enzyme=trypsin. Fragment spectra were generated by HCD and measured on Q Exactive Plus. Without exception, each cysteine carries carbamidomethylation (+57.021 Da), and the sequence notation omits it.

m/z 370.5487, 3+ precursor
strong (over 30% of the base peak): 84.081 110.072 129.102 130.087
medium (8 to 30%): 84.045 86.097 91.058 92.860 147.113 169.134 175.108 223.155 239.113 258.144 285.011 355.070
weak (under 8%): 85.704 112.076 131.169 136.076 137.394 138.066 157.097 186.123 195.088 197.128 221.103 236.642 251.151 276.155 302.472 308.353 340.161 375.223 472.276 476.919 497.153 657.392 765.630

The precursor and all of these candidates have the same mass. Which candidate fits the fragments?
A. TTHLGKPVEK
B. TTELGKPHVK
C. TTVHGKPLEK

Pick A, TTHLGKPVEK.

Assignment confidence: very strong
Explained peaks:
84.05: immonium E-H2O
84.08: immonium K-NH3
86.10: immonium L/I
110.07: immonium H
129.10: y1-H2O
130.09: y1-NH3
147.11: y1
175.11: a2
236.64: y4++
258.14: y2-H2O
276.16: y2
340.16: b3
375.22: y3
472.28: y4
657.39: y6